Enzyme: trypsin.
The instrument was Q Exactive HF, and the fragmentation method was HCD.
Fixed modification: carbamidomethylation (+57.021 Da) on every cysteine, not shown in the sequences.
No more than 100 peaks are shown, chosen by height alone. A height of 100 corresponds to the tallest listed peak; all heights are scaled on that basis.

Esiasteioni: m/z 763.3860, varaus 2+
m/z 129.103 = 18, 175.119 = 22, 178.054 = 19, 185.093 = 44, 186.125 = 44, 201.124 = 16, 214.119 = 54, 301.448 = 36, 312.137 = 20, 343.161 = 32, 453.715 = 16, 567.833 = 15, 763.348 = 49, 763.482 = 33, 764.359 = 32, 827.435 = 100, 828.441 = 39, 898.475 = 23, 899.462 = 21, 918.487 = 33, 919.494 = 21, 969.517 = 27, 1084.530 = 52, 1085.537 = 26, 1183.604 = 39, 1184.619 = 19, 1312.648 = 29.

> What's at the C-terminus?
Residue: arginine (R).

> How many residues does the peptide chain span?
14 residues long.

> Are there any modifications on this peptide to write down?
No, none.

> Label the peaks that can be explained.
175.12 y(1) +R; 827.44 y(7); 898.48 y(8) +A; 969.52 y(9) +A; 1084.53 y(10) +D; 1183.60 y(11) +V; 1312.65 y(12) +E; 214.12 b(2) +NV; 343.16 b(3) +E; 186.13 a(2); 828.44 y(7) M+1; 1085.54 y(10) M+1

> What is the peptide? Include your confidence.
NVEVDAAPQQDLAR
Match confidence: 99%

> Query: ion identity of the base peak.
The signal at m/z 827.435 corresponds to y(7), namely the last 7 residues (PQQDLAR), charge 1+.